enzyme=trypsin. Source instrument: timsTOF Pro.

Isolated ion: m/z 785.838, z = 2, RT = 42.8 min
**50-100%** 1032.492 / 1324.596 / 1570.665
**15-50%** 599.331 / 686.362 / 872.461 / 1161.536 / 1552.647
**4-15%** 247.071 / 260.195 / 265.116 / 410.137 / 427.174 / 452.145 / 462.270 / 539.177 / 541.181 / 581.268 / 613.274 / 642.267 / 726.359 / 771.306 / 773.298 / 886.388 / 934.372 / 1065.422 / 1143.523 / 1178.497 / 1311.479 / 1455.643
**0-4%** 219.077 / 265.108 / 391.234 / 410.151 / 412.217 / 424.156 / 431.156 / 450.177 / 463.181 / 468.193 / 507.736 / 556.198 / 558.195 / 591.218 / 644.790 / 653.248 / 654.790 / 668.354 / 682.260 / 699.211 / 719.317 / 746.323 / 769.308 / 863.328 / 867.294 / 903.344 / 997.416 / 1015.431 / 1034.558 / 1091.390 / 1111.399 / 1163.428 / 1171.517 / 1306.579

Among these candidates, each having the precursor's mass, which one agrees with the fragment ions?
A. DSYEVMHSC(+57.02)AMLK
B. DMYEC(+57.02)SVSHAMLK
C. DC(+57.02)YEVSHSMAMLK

It is B, DMYEC(+57.02)SVSHAMLK.

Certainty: very strong, 99%
Interpreted peaks:
219.077	a2
247.071	b2
260.195	y2
391.234	y3
410.137	b3
427.174	internal-SHAM
462.270	y4
539.177	b4
581.268	y10^2
599.331	y5
668.354	y6-H2O
686.362	y6
699.211	b5
719.317	y12-H2O^2
867.294	b7-H2O
872.461	y8
1032.492	y9
1091.390	b9-H2O
1143.523	y10-H2O
1161.536	y10
1306.579	y11-H2O
1311.479	b11
1324.596	y11
1455.643	y12
1570.665	precursor